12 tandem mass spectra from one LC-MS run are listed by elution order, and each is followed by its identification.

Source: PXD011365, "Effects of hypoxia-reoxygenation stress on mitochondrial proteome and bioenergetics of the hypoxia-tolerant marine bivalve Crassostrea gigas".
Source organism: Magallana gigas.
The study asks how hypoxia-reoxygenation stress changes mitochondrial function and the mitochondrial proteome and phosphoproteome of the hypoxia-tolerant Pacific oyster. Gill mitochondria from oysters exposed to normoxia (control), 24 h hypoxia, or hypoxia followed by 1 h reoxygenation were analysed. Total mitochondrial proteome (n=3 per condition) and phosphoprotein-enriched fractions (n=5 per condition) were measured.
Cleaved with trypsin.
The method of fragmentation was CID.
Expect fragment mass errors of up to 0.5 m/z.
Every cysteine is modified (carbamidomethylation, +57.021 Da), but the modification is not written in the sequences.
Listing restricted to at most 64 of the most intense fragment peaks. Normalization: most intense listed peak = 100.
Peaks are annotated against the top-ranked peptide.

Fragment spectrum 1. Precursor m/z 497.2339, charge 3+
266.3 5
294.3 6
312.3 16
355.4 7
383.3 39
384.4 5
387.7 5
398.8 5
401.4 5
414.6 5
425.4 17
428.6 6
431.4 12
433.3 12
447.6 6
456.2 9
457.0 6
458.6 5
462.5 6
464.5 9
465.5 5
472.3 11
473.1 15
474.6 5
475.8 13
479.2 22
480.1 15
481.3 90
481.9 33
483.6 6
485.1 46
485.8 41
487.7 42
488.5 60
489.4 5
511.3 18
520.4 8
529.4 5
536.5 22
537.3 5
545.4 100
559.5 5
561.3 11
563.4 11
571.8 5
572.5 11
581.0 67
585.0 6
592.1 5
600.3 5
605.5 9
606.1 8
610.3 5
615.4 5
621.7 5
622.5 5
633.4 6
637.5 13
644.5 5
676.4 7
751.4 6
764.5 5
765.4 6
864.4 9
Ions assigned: y3 = 433.3 | y4 = 561.3 | y5 = 676.4 | y7++ = 481.3 | y8++ = 545.4 | y9++ = 581.0 | y10++ = 637.5 | y10+++ = 425.4 | y7-H2O++ = 472.3 | b3-H2O = 312.3 | b5-H2O = 511.3 | b8-H2O++ = 456.2 | b9-H2O++ = 520.4
Best hit: ESLAQREDQEER
Estimated confidence: 99%
Elemental formula: C58H96N20O26
Calculated mass: 1488.6805 Da

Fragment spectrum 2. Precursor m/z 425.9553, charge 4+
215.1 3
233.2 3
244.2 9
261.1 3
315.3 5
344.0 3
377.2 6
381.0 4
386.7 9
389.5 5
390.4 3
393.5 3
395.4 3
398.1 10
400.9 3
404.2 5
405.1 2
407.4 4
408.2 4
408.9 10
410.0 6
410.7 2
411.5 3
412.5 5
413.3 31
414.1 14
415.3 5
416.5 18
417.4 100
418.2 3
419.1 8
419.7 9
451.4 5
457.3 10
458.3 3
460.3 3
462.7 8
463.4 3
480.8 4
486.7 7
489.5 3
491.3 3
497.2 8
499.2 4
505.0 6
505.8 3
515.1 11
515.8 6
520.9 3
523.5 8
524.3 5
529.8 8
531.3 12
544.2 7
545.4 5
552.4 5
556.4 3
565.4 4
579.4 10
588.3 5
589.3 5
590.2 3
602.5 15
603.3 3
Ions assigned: y2 = 244.2 | y3 = 315.3 | y5 = 544.2 | b7++ = 408.9 | b10++ = 579.4 | b10+++ = 386.7
Best hit: TDHIPHDVNQDNAPK
Estimated confidence: 95%
Elemental formula: C71H109N23O26
Calculated mass: 1699.7914 Da

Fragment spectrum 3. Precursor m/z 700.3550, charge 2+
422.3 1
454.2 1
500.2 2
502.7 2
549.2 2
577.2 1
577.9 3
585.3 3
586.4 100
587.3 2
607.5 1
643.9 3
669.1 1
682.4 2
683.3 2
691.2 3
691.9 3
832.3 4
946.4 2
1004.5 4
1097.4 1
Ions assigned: y8 = 946.4 | y11++ = 586.4 | y12++ = 643.9 | b5 = 454.2 | y9-H2O++ = 500.2 | prec-H2O++ = 691.2
Best hit: IDPGATNDELVQK
Estimated confidence: 90%
Elemental formula: C59H98N16O23
Calculated mass: 1398.6991 Da
From protein: Putative ATP-dependent RNA helicase DDX58 (CGI_10010457, K1RK39)

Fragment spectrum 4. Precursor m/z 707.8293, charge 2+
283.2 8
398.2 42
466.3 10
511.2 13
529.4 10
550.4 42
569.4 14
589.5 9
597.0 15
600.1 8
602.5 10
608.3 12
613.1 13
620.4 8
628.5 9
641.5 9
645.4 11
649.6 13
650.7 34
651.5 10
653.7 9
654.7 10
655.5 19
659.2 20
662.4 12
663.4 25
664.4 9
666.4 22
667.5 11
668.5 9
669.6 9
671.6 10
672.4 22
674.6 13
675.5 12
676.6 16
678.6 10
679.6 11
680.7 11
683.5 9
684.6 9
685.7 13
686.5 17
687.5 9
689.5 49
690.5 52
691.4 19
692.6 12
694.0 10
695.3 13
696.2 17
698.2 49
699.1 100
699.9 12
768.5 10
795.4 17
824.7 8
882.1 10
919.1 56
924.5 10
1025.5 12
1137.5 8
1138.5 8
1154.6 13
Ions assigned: y5 = 666.4 | y6 = 795.4 | y6++ = 398.2 | y7 = 924.5 | y8 = 1025.5 | y10++ = 651.5 | b5 = 620.4 | b9-NH3 or y9-NH3 = 1137.5 | y9 or b9 = 1154.6 | prec-H2O++ = 699.1 | y5 M+1 = 667.5
Best hit: LFETEEYQNNK
Estimated confidence: 99%
Elemental formula: C62H91N15O23
Calculated mass: 1413.6412 Da

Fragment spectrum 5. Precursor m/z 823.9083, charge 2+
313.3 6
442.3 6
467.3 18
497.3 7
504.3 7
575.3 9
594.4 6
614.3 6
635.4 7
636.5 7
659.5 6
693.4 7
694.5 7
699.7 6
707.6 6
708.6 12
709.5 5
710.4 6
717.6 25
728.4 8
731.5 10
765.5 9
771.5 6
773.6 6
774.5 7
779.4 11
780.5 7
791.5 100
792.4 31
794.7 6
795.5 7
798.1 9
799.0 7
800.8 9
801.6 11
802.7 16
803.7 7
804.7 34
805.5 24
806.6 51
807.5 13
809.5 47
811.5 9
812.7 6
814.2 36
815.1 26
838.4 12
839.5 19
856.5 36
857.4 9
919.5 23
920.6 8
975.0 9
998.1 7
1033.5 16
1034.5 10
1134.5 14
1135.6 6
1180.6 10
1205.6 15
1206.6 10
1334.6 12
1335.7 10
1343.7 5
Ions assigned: y3 = 467.3 | y6 = 791.5 | y7 = 919.5 | y8 = 1033.5 | y9 = 1134.5 | y10 = 1205.6 | y11 = 1334.6 | y12++ = 717.6 | b3 = 313.3 | b4 = 442.3 | b6 = 614.3 | b7 = 728.4 | b8 = 856.5 | b11 = 1180.6 | b12 = 1343.7 | y6-NH3 = 774.5 | y10-H2O++ = 594.4 | b7-H2O = 710.4 | b8-H2O = 838.4 | b8-NH3 = 839.5 | y6 M+1 = 792.4 | b8 M+1 = 857.4 | y7 M+1 = 920.6 | y8 M+1 = 1034.5 | y9 M+1 = 1135.6 | y10 M+1 = 1206.6 | y11 M+1 = 1335.7
Best hit: NVVEATNQPNLYER
Estimated confidence: 99%
Elemental formula: C70H111N21O25
Calculated mass: 1645.8060 Da

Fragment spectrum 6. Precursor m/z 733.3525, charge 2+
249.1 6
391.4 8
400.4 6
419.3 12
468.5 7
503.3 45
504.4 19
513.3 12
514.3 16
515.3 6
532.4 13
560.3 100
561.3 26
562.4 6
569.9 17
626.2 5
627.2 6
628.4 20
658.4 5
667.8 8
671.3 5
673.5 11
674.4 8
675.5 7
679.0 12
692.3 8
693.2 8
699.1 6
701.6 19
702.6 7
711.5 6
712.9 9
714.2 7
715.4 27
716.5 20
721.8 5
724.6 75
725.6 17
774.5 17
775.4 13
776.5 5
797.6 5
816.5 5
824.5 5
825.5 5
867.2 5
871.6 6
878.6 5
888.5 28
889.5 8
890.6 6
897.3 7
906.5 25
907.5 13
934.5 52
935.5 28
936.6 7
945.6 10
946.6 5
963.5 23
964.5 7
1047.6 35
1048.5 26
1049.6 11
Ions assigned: y4 = 503.3 | y5 = 560.3 | y6 = 673.5 | y7 = 774.5 | y8 = 934.5 | y9 = 1047.6 | b2 = 249.1 | b4 = 419.3 | b5 = 532.4 | b6 = 692.3 | b8 = 906.5 | b9 = 963.5 | b5-H2O = 514.3 | b8-H2O = 888.5 | b9-H2O = 945.6 | a4 = 391.4 | a8 = 878.6 | prec-H2O++ = 724.6 | b5-H2O M+1 = 515.3 | y5 M+1 = 561.3 | b8-H2O M+1 = 889.5 | b8 M+1 = 907.5 | y8 M+1 = 935.5 | b9-H2O M+1 = 946.6 | b9 M+1 = 964.5 | y9 M+1 = 1048.5
Best hit: M(ox)TGIICTIGPACR
Estimated confidence: 99%
Elemental formula: C59H104N18O19S3
Calculated mass: 1464.6887 Da

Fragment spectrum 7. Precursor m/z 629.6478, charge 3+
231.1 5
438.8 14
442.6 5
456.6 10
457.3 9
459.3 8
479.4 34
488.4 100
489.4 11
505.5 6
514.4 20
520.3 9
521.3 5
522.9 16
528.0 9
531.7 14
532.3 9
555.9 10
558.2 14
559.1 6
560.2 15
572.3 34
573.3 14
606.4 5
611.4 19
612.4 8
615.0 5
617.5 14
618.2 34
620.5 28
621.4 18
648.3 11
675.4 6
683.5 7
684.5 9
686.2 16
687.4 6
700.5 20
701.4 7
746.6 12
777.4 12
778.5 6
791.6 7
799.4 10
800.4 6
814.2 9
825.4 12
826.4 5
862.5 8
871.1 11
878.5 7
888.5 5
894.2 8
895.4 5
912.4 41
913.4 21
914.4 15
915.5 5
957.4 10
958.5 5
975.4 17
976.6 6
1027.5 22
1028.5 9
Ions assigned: y4 = 520.3 | y5 = 648.3 | y6 = 777.4 | y7 = 878.5 | y8 = 975.4 | y8++ = 488.4 | y9++ = 531.7 | b7 = 825.4 | b8 = 912.4 | b8++ = 456.6 | b9++ = 505.5 | b10++ = 555.9 | b11++ = 620.5 | b12++ = 684.5 | b15++ = 871.1 | y8-H2O++ = 479.4 | b11-H2O++ = 611.4 | b12-H2O++ = 675.4 | y6 M+1 = 778.5 | b7 M+1 = 826.4 | b8 M+1 = 913.4 | y8 M+1 = 976.6
Best hit: TWHSAELSPTEQPLYK
Estimated confidence: 99%
Elemental formula: C86H127N21O27
Calculated mass: 1885.9210 Da

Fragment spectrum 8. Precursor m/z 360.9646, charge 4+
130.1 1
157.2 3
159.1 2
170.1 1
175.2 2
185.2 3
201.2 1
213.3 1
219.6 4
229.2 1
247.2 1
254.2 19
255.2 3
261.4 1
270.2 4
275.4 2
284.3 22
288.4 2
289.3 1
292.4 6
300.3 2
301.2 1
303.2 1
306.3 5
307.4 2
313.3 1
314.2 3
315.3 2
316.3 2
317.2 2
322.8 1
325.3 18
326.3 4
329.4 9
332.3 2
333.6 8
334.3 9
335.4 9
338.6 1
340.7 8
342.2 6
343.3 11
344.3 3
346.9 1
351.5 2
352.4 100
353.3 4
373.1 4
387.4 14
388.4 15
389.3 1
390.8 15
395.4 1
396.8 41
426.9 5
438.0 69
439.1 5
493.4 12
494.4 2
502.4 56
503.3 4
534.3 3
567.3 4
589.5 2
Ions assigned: y6++ = 388.4 | y7++ = 438.0 | y8++ = 502.4 | y8+++ = 335.4 | y10+++ = 396.8 | b2 = 254.2 | b3 = 325.3 | b5 = 567.3 | b5++ = 284.3 | b6++ = 333.6 | y8-H2O++ = 493.4
Best hit: RPALEVMDILKR
Estimated confidence: 99%
Elemental formula: C63H113N19O17S
Calculated mass: 1439.8283 Da

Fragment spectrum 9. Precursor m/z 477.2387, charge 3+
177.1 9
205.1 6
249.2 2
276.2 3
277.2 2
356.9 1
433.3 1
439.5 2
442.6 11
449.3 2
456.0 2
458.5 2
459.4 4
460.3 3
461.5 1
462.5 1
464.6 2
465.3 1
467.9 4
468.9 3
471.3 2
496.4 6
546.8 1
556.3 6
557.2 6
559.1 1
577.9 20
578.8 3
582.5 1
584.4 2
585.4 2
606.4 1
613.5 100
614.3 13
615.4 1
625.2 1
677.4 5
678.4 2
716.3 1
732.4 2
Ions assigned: y8++ = 496.4 | y9++ = 577.9 | y10++ = 613.5 | y11+++ = 458.5 | b2 = 205.1 | b3 = 276.2 | a2 = 177.1
Best hit: GFAYLEFDDPKK
Estimated confidence: 90%
Elemental formula: C68H96N14O20
Calculated mass: 1428.6925 Da

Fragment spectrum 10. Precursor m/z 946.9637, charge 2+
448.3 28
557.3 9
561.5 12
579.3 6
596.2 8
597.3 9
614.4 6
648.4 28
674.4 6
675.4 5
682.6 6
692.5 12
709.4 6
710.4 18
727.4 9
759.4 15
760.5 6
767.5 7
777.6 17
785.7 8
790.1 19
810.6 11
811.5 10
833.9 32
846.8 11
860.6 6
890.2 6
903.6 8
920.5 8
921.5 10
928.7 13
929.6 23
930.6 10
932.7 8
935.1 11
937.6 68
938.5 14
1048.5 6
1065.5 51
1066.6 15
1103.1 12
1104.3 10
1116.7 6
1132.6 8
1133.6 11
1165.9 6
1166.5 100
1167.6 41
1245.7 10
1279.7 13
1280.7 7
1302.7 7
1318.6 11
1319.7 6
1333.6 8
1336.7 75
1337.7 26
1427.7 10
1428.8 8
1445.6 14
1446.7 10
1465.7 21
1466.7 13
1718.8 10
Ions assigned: y3 = 448.3 | y4 = 561.5 | y5 = 648.4 | y6 = 777.6 | y7 = 937.6 | y8 = 1065.5 | y9 = 1166.5 | y10 = 1279.7 | y11 = 1336.7 | y12 = 1465.7 | y13++ = 790.1 | b5 = 557.3 | b6 = 614.4 | b7 = 727.4 | b10 = 1116.7 | b11 = 1245.7 | b13 = 1445.6 | b15 = 1718.8 | y6-H2O = 759.4 | y7-NH3 = 920.5 | y8-NH3 = 1048.5 | y11-H2O = 1318.6 | b6-H2O = 596.2 | b6-NH3 = 597.3 | b7-H2O = 709.4 | b7-NH3 = 710.4 | b8-H2O = 810.6 | b13-H2O = 1427.7 | y7 M+1 = 938.5 | y8 M+1 = 1066.6 | y9 M+1 = 1167.6 | y10 M+1 = 1280.7 | y11 M+1 = 1337.7 | b13 M+1 = 1446.7 | y12 M+1 = 1466.7
Best hit: ISNLEGLTQCESLCLR
Estimated confidence: 99%
Elemental formula: C77H133N23O28S2
Calculated mass: 1891.9132 Da

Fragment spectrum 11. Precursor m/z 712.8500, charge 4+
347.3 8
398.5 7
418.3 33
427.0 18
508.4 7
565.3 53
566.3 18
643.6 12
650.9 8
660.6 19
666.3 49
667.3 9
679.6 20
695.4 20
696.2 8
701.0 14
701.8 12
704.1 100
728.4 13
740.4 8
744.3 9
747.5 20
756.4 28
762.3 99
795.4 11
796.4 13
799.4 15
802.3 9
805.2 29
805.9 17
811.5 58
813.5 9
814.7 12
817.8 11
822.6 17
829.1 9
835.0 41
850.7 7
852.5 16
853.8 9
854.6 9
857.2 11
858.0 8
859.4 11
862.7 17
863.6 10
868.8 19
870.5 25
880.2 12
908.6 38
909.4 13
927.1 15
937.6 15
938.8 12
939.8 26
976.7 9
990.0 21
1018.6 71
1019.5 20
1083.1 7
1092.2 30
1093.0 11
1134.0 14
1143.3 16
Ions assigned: y3 = 347.3 | y4 = 418.3 | y5 = 565.3 | y6 = 666.3 | y7 = 813.5 | y8 = 870.5 | b6 = 747.5 | b16++ = 908.6 | b17++ = 990.0 | b18++ = 1018.6 | b19++ = 1092.2 | b20+++ = 762.3 | b21+++ = 811.5 | b22+++ = 835.0 | y7-H2O = 795.4 | y7-NH3 = 796.4 | y8-H2O = 852.5 | y9-H2O++ = 508.4 | y12-H2O++ = 650.9 | b19-H2O++ = 1083.1 | b14++ or y15-H2O++ = 822.6 | y5 M+1 = 566.3 | y6 M+1 = 667.3
Best hit: LFKDDQPLDDNKTLGDYGFTFATAR
Estimated confidence: 99%
Elemental formula: C128H190N32O42
Calculated mass: 2847.3715 Da

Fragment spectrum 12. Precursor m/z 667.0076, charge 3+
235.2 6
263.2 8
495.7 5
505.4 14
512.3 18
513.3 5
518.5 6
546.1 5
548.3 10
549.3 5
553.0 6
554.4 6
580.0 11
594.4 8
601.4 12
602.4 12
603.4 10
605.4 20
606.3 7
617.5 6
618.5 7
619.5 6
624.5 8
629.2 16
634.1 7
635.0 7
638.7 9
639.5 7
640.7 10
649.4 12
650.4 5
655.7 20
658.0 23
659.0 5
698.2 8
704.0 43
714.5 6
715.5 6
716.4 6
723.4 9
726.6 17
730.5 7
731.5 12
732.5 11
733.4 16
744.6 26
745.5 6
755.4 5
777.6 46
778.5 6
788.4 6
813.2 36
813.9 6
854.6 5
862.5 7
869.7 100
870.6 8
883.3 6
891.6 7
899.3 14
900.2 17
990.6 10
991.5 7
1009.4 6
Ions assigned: y4 = 548.3 | y5 = 605.4 | y6 = 733.4 | y7 = 862.5 | y8 = 1009.4 | y8++ = 505.4 | y11++ = 638.7 | y13++ = 744.6 | b5 = 512.3 | b7 = 723.4 | b9 = 891.6 | b10 = 990.6 | b14++ = 726.6 | b5 M+1 = 513.3 | y5 M+1 = 606.3
Best hit: FGPPLPNPAVFEQGPEFR
Estimated confidence: 90%
Elemental formula: C95H135N23O25
Calculated mass: 1997.9999 Da